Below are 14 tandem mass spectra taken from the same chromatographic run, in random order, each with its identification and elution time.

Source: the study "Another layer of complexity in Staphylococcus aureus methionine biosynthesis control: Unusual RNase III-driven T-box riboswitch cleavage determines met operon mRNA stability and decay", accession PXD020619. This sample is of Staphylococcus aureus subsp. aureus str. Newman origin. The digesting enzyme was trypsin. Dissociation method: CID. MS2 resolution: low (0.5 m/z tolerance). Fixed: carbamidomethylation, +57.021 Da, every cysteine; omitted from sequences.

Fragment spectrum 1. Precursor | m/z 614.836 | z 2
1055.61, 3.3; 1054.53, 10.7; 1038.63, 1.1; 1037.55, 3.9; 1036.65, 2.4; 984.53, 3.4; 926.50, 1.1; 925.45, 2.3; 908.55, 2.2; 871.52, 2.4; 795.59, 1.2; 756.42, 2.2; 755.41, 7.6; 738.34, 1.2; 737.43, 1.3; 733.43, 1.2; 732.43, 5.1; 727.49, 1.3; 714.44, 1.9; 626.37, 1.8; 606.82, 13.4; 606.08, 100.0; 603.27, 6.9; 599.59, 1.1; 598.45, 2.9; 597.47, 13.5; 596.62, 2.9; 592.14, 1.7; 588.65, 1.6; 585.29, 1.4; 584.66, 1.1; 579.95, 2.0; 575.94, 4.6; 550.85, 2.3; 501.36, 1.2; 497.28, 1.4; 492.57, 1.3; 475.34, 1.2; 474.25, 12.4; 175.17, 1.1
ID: QVIREEGLER
Confidence: 99%
Ion assignments: 474.25 -> y4+, 475.34 -> y4+ M+1, 550.85 -> y9++, 603.27 -> y5+, 606.08 -> prec-H2O++, 626.37 -> b5+, 732.43 -> y6+, 733.43 -> y6+ M+1, 737.43 -> b6-H2O+, 755.41 -> b6+, 756.42 -> b6+ M+1, 871.52 -> y7-NH3+, 908.55 -> b8-NH3+, 925.45 -> b8+, 926.50 -> b8+ M+1, 984.53 -> y8-NH3+, 1036.65 -> b9-H2O+, 1037.55 -> b9-NH3+, 1038.63 -> b9-NH3+ M+1, 1054.53 -> b9+, 1055.61 -> b9+ M+1
RT: 23.1 min

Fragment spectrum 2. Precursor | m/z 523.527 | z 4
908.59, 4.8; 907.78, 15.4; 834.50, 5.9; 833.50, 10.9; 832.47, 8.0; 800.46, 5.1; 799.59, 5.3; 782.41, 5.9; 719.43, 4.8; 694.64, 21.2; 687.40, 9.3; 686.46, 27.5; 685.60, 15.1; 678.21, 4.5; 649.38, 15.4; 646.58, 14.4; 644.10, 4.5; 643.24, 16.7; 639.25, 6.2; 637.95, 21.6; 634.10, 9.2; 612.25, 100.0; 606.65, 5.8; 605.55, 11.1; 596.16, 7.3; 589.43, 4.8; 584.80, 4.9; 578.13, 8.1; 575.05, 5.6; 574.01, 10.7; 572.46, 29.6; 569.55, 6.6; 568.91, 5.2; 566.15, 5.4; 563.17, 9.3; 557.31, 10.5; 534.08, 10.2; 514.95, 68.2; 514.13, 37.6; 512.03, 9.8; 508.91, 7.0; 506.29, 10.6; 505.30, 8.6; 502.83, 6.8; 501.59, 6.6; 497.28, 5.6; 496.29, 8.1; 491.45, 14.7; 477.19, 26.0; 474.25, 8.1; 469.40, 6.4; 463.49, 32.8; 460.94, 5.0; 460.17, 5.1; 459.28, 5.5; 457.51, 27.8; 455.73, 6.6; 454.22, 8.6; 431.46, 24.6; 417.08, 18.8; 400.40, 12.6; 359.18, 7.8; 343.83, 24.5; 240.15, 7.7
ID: EKFEEHHQVKLPDDVLK
Confidence: 99%
Ion assignments: 240.15 -> b2-H2O+, 343.83 -> y6++, 359.18 -> y3+, 474.25 -> y4+, 477.19 -> y12+++, 506.29 -> a4+, 514.13 -> y9++, 534.08 -> b4+ or b13-H2O+++, 563.17 -> y14+++, 574.01 -> b9-H2O++, 578.13 -> y10++, 589.43 -> y5+, 612.25 -> y15+++, 646.58 -> y11++, 686.46 -> y6+, 687.40 -> y6+ M+1, 799.59 -> y7+
RT: 50.3 min

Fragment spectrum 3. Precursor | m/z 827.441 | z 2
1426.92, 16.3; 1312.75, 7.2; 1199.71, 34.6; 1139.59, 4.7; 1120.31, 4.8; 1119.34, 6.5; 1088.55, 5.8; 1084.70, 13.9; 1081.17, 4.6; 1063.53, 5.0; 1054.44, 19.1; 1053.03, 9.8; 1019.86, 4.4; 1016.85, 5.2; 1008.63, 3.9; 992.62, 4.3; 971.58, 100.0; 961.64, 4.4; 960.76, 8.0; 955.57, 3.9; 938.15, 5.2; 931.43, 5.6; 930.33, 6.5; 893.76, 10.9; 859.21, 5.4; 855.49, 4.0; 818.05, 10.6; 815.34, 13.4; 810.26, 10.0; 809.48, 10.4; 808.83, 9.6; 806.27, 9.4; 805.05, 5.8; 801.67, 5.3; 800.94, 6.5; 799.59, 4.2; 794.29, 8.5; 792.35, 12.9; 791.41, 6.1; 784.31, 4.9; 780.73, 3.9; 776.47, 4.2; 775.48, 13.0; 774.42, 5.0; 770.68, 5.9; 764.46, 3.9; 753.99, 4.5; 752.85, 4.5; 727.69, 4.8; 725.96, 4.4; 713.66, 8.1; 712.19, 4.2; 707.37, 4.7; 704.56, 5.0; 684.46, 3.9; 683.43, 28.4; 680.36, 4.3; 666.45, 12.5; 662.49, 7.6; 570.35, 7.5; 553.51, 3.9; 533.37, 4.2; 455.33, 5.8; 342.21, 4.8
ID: NINIDIPVLEEQEK
Confidence: 99%
Ion assignments: 342.21 -> b3+, 455.33 -> b4+, 533.37 -> y4+, 570.35 -> b5+, 662.49 -> y5+, 666.45 -> b6-NH3+, 683.43 -> b6+, 684.46 -> b6+ M+1, 770.68 -> y13++, 775.48 -> y6+, 776.47 -> y6+ M+1, 971.58 -> y8+, 992.62 -> b9+, 1084.70 -> y9+, 1199.71 -> y10+, 1312.75 -> y11+, 1426.92 -> y12+
RT: 110.9 min

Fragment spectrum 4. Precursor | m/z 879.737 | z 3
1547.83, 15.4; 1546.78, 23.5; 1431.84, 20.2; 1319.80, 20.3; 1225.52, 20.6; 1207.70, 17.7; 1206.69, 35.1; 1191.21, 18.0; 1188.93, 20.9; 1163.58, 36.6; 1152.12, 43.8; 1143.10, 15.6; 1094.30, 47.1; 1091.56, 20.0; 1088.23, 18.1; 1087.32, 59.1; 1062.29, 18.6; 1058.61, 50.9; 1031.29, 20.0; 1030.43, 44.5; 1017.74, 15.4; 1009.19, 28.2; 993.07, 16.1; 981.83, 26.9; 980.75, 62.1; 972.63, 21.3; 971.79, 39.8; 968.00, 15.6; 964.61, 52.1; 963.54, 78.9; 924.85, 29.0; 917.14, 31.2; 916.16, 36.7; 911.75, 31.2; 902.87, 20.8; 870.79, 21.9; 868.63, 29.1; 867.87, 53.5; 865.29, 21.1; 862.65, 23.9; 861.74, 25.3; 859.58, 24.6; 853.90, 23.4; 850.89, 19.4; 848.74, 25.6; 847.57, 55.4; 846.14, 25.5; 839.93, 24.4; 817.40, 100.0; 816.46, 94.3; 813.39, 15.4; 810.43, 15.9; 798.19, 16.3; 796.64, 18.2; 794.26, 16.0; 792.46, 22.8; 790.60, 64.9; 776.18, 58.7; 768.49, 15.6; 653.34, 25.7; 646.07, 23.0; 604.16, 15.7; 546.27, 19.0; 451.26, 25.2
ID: TSFENVEHNPYLDKFYSDFER
Confidence: 99%
Ion assignments: 451.26 -> y3+, 604.16 -> y9++, 653.34 -> y5+, 790.60 -> y12++, 816.46 -> y6+, 817.40 -> y19+++, 847.57 -> y13++, 911.75 -> b15++, 916.16 -> y14++, 963.54 -> y7+, 964.61 -> y7+ M+1, 980.75 -> y15++, 993.07 -> b16++, 1030.43 -> y16++, 1058.61 -> b9+, 1087.32 -> y17++, 1091.56 -> y8+, 1094.30 -> b18++, 1206.69 -> y9+, 1207.70 -> y9+ M+1, 1225.52 -> y19++, 1319.80 -> y10+, 1431.84 -> b12+, 1546.78 -> b13+, 1547.83 -> b13+ M+1
RT: 107.0 min

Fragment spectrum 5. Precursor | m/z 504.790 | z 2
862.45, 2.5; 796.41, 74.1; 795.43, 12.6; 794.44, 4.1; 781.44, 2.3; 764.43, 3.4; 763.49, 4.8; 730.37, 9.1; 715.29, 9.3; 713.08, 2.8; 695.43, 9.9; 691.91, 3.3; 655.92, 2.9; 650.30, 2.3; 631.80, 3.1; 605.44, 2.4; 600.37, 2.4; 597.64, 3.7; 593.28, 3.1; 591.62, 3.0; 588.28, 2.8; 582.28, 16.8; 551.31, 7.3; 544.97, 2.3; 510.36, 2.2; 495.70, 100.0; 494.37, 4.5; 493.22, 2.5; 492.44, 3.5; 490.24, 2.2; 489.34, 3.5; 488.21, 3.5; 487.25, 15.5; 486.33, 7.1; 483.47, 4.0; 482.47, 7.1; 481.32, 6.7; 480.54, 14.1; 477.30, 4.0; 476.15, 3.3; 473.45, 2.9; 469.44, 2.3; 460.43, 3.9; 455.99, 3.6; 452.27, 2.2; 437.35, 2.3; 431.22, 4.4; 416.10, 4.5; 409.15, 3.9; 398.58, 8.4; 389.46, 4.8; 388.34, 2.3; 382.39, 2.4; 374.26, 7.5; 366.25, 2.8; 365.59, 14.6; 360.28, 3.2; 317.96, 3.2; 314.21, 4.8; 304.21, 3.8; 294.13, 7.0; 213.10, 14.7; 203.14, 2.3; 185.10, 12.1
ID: LVTITYNGK
Confidence: 99%
Ion assignments: 185.10 -> a2+, 213.10 -> b2+, 314.21 -> b3+, 398.58 -> y7++, 495.70 -> prec-H2O++, 510.36 -> b5-H2O+, 582.28 -> y5+, 695.43 -> y6+, 796.41 -> y7+, 862.45 -> b8+
RT: 43.6 min

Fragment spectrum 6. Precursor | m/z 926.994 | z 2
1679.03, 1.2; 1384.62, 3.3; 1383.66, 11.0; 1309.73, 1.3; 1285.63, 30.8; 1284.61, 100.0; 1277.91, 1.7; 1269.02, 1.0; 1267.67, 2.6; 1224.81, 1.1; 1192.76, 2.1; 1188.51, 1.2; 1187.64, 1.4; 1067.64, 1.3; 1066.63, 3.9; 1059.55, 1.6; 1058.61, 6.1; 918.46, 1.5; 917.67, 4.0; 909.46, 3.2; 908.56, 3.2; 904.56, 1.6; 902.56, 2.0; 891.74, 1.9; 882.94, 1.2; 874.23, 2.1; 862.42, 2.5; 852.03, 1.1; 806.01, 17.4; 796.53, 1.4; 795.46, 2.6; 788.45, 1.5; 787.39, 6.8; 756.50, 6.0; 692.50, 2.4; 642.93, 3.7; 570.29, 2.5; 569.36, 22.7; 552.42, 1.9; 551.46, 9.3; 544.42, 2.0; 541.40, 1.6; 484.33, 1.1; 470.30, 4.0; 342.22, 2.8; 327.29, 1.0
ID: LEVKVPEGVDNEQQIR
Confidence: 99%
Ion assignments: 342.22 -> b3+, 470.30 -> b4+, 544.42 -> y4+, 551.46 -> b5-H2O+, 569.36 -> b5+, 570.29 -> b5+ M+1, 642.93 -> y11++, 692.50 -> y12++, 756.50 -> y13++, 787.39 -> y6+, 788.45 -> y6+ M+1, 795.46 -> b7+, 796.53 -> b7+ M+1, 806.01 -> y14++, 1058.61 -> y9+, 1059.55 -> y9+ M+1, 1066.63 -> b10+, 1067.64 -> b10+ M+1, 1267.67 -> y11-NH3+, 1284.61 -> y11+, 1285.63 -> y11+ M+1, 1309.73 -> b12+, 1383.66 -> y12+, 1384.62 -> y12+ M+1
RT: 64.4 min

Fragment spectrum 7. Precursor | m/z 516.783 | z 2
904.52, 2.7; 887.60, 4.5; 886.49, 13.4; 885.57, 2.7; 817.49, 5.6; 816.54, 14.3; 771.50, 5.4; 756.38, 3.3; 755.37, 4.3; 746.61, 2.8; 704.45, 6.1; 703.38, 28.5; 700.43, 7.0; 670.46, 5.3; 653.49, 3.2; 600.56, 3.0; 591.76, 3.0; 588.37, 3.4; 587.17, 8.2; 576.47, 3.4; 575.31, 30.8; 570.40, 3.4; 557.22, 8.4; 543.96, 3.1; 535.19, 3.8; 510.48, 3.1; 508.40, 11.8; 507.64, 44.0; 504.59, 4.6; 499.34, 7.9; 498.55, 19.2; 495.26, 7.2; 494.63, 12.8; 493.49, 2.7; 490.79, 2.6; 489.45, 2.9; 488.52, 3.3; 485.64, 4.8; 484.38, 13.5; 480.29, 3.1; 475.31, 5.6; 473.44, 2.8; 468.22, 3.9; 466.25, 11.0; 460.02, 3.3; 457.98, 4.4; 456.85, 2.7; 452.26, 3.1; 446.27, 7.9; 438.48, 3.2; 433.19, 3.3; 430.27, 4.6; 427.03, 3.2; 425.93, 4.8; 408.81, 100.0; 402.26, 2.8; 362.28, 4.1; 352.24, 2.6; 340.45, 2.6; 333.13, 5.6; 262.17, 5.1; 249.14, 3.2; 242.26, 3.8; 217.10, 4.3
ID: TDIKEIADK
Confidence: 99%
Ion assignments: 217.10 -> b2+, 262.17 -> y2+, 333.13 -> y3+, 408.81 -> y7++, 430.27 -> a4+, 446.27 -> y4+, 466.25 -> y8++, 507.64 -> prec-H2O++, 557.22 -> y5-H2O+, 575.31 -> y5+, 576.47 -> y5+ M+1, 700.43 -> b6+, 703.38 -> y6+, 704.45 -> y6+ M+1, 771.50 -> b7+, 816.54 -> y7+, 817.49 -> y7+ M+1, 886.49 -> b8+, 887.60 -> b8+ M+1
RT: 26.4 min

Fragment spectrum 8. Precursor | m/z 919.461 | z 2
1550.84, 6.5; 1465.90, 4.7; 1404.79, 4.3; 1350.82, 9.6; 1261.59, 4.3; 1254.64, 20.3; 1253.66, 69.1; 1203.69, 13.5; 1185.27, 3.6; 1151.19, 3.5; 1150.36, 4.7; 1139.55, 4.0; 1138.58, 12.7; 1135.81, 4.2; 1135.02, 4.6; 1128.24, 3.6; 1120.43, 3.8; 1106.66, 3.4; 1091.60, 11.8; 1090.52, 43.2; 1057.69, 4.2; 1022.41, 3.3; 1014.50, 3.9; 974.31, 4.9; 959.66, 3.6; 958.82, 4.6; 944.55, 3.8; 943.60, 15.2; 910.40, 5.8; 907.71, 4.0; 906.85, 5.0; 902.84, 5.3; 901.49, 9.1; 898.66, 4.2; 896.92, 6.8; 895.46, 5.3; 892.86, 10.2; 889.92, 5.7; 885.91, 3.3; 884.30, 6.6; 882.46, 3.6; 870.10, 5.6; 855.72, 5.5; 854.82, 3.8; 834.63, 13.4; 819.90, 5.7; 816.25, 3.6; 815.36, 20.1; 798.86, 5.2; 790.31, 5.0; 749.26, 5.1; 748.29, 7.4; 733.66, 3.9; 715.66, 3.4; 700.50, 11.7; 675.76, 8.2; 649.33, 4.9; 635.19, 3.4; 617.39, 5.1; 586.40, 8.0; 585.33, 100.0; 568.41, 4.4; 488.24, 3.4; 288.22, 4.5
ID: VAAMDFIFKDDPAELR
Confidence: 99%
Ion assignments: 288.22 -> y2+, 568.41 -> y5-NH3+, 585.33 -> y5+, 586.40 -> y5+ M+1, 617.39 -> b6-H2O+, 635.19 -> b6+, 675.76 -> y11++ or b12++, 700.50 -> y6+, 733.66 -> y12++, 748.29 -> b7+, 815.36 -> y7+, 816.25 -> y7+ M+1, 834.63 -> y14++, 870.10 -> y15++, 895.46 -> b8+, 943.60 -> y8+, 944.55 -> y8+ M+1, 1090.52 -> y9+, 1091.60 -> y9+ M+1, 1138.58 -> b10+, 1139.55 -> b10+ M+1, 1203.69 -> y10+, 1253.66 -> b11+, 1254.64 -> b11+ M+1, 1350.82 -> y11+ or b12+, 1404.79 -> b13-NH3+, 1465.90 -> y12+, 1550.84 -> b14+
RT: 112.7 min

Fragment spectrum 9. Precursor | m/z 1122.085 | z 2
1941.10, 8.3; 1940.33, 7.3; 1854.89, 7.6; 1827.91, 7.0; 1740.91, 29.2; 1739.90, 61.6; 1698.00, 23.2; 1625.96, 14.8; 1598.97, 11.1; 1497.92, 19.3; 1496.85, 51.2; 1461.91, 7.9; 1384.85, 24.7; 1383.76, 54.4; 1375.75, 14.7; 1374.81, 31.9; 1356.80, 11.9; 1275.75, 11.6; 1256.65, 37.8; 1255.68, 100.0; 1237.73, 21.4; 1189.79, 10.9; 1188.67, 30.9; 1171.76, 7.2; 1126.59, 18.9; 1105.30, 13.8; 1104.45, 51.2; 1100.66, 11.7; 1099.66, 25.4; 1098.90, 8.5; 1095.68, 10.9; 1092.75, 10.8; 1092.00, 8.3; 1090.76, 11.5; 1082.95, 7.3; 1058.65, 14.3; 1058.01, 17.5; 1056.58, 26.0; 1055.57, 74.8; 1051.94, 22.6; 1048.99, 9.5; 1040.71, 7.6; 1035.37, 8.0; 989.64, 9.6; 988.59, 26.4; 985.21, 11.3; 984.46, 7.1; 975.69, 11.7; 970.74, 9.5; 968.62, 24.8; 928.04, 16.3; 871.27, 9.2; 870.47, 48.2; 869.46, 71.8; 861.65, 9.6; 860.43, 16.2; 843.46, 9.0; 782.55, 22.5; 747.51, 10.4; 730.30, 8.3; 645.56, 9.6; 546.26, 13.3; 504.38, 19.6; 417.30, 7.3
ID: KFIDNELKEASVSHVEIER
Confidence: 99%
Ion assignments: 417.30 -> y3+, 504.38 -> b4+, 546.26 -> y4+, 645.56 -> y5+, 730.30 -> b6-NH3+, 747.51 -> b6+, 782.55 -> y6+, 843.46 -> b7-NH3+, 860.43 -> b7+, 869.46 -> y7+, 870.47 -> y7+ M+1, 928.04 -> y16++, 968.62 -> y8+, 975.69 -> y17-H2O++, 984.46 -> y17++, 988.59 -> b8+, 989.64 -> b8+ M+1, 1055.57 -> y9+, 1056.58 -> y9+ M+1, 1058.01 -> y18++, 1099.66 -> b9-H2O+, 1100.66 -> b9-H2O+ M+1, 1126.59 -> y10+, 1171.76 -> b10-NH3+, 1188.67 -> b10+, 1189.79 -> b10+ M+1, 1237.73 -> y11-H2O+, 1255.68 -> y11+, 1256.65 -> y11+ M+1, 1275.75 -> b11+, 1356.80 -> b12-H2O+, 1374.81 -> b12+, 1375.75 -> b12+ M+1, 1383.76 -> y12+, 1384.85 -> y12+ M+1, 1461.91 -> b13+, 1496.85 -> y13+, 1497.92 -> y13+ M+1, 1598.97 -> b14+, 1625.96 -> y14+, 1698.00 -> b15+, 1739.90 -> y15+, 1740.91 -> y15+ M+1, 1854.89 -> y16+
RT: 63.0 min

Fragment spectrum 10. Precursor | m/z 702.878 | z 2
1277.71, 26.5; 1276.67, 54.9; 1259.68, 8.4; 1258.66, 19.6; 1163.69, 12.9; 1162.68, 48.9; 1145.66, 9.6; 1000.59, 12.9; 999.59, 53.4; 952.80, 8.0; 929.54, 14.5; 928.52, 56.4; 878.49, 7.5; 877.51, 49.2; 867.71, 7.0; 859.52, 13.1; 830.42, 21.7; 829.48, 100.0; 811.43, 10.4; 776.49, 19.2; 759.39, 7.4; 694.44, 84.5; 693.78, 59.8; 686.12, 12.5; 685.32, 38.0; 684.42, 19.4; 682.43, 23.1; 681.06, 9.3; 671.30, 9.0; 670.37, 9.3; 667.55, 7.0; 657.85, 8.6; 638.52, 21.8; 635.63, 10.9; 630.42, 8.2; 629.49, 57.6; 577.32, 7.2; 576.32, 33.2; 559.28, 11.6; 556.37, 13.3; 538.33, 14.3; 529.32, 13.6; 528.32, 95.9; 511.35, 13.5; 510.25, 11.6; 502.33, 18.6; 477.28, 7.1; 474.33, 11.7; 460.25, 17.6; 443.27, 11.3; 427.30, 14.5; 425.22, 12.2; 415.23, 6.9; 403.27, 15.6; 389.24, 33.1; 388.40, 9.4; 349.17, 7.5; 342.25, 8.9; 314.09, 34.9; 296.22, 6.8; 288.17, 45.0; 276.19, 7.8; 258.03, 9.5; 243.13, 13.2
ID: KNYAVEATPGNLK
Confidence: 99%
Ion assignments: 243.13 -> b2+, 389.24 -> b3-NH3+, 415.23 -> y8++, 460.25 -> b4-NH3+, 477.28 -> b4+, 510.25 -> y5-H2O+, 511.35 -> y5-NH3+, 528.32 -> y5+, 529.32 -> y5+ M+1, 559.28 -> b5-NH3+, 576.32 -> b5+, 577.32 -> b5+ M+1, 629.49 -> y6+, 630.42 -> y6+ M+1, 682.43 -> y7-H2O+, 693.78 -> prec-H2O++, 759.39 -> b7-NH3+, 776.49 -> b7+, 811.43 -> y8-H2O+, 829.48 -> y8+, 830.42 -> y8+ M+1, 859.52 -> b8-H2O+, 877.51 -> b8+, 878.49 -> b8+ M+1, 928.52 -> y9+, 929.54 -> y9+ M+1, 999.59 -> y10+, 1000.59 -> y10+ M+1, 1145.66 -> b11+ or y11-NH3+, 1162.68 -> y11+, 1163.69 -> y11+ M+1, 1258.66 -> b12+, 1276.67 -> y12+, 1277.71 -> y12+ M+1
RT: 27.4 min

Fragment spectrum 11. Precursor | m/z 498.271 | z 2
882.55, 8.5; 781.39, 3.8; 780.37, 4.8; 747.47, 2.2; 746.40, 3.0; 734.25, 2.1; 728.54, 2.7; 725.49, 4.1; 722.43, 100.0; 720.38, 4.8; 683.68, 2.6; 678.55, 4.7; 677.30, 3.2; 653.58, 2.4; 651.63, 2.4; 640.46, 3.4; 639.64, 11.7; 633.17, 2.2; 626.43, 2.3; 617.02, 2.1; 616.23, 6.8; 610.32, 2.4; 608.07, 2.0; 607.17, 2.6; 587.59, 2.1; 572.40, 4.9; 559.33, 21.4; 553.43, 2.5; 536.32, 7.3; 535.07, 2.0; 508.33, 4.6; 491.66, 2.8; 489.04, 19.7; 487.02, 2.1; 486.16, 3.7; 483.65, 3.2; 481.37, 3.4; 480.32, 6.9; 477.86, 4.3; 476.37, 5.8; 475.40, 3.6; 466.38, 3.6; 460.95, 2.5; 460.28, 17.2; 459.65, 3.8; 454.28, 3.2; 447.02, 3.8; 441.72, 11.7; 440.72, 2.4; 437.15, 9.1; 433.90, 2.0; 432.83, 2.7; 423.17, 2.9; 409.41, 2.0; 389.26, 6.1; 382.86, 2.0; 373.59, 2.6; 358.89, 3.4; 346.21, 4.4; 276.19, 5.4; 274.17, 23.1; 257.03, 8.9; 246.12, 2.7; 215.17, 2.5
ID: ICYVAITR
Confidence: 99%
Ion assignments: 246.12 -> a2+, 274.17 -> b2+, 276.19 -> y2+, 389.26 -> y3+, 437.15 -> b3+, 441.72 -> y7++, 460.28 -> y4+, 489.04 -> prec-H2O++, 536.32 -> b4+, 559.33 -> y5+, 720.38 -> b6+, 722.43 -> y6+, 882.55 -> y7+
RT: 50.0 min

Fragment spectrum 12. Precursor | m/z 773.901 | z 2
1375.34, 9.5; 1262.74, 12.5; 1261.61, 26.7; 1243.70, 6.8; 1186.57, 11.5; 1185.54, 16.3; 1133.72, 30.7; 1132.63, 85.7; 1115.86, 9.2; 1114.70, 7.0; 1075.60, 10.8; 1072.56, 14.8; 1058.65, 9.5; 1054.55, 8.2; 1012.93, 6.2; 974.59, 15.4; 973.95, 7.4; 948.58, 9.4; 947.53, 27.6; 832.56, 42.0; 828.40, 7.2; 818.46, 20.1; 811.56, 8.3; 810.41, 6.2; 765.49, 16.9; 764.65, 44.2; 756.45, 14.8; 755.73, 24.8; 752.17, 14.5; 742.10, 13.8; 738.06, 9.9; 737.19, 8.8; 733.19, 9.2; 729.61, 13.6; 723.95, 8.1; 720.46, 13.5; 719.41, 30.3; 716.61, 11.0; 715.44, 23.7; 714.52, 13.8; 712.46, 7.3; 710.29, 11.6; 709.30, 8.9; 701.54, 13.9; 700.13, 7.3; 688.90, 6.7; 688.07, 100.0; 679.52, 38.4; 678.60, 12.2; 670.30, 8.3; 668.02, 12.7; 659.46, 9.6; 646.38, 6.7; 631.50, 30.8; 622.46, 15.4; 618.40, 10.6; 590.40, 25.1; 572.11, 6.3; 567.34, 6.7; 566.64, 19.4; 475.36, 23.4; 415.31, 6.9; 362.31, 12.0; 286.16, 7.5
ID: TALEGQDIEDIKSK
Confidence: 99%
Ion assignments: 286.16 -> b3+, 362.31 -> y3+, 415.31 -> b4+, 475.36 -> y4+, 590.40 -> y5+, 622.46 -> y11-H2O++, 631.50 -> y11++, 688.07 -> y12++, 714.52 -> y13-H2O++, 715.44 -> b7+, 716.61 -> b7+ M+1, 719.41 -> y6+, 720.46 -> y6+ M+1, 764.65 -> prec-H2O++, 810.41 -> b8-H2O+, 828.40 -> b8+, 832.56 -> y7+, 947.53 -> y8+, 948.58 -> y8+ M+1, 1054.55 -> b10-H2O+, 1072.56 -> b10+, 1075.60 -> y9+, 1114.70 -> y10-H2O+, 1132.63 -> y10+, 1133.72 -> y10+ M+1, 1185.54 -> b11+, 1186.57 -> b11+ M+1, 1243.70 -> y11-H2O+, 1261.61 -> y11+, 1262.74 -> y11+ M+1
RT: 45.7 min

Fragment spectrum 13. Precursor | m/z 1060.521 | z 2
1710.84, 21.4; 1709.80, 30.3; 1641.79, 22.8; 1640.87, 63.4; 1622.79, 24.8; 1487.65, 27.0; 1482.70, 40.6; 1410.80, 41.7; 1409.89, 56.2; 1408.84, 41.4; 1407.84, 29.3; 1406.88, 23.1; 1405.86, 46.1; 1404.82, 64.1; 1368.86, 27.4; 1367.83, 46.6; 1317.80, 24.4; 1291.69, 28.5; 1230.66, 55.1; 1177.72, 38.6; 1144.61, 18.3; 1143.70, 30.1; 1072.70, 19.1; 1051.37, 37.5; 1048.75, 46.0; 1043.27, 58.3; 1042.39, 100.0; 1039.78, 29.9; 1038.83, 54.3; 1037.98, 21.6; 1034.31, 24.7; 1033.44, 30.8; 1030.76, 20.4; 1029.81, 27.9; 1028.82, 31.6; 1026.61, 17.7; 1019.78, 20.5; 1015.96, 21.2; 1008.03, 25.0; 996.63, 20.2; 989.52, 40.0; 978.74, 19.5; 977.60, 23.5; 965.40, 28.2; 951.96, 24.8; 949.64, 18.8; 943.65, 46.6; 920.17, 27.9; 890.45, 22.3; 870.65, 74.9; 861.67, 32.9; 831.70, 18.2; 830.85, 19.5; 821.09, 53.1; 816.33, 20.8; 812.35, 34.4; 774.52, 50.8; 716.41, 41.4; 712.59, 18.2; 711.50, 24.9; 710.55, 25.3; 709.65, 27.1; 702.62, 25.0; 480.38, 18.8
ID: [Gln->pyro-Glu]-QGIVVGTDHSAENITGFYTK
Confidence: 99%
Ion assignments: 480.38 -> b5+, 716.41 -> y6+, 821.09 -> y15++, 870.65 -> y16++, 890.45 -> b9+, 920.17 -> y17++, 943.65 -> y8+, 949.64 -> a10+, 977.60 -> b10+, 1048.75 -> b11+, 1051.37 -> prec-H2O++, 1072.70 -> y9+, 1143.70 -> y10+, 1144.61 -> y10+ M+1, 1177.72 -> b12+, 1230.66 -> y11+, 1291.69 -> b13+, 1367.83 -> y12+, 1368.86 -> y12+ M+1, 1404.82 -> b14+, 1405.86 -> b14+ M+1, 1482.70 -> y13+, 1622.79 -> y15-H2O+, 1640.87 -> y15+, 1641.79 -> y15+ M+1, 1709.80 -> b17+, 1710.84 -> b17+ M+1
RT: 100.0 min

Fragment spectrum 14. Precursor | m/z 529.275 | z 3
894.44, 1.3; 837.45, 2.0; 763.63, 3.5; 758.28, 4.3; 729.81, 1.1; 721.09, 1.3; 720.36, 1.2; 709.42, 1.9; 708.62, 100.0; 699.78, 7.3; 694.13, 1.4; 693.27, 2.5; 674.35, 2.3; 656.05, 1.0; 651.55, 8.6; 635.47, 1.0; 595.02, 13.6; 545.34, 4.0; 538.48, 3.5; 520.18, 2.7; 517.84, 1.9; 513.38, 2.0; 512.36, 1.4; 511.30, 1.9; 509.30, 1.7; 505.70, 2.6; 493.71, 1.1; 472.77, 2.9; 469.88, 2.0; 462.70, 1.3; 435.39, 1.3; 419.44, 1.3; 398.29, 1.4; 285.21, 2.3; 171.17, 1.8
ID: AVNLIHFQHSYEK
Confidence: 99%
Ion assignments: 285.21 -> b3+, 472.77 -> y11+++, 505.70 -> y12+++, 538.48 -> y8++, 595.02 -> y9++, 651.55 -> y10++, 708.62 -> y11++, 758.28 -> y12++
RT: 40.9 min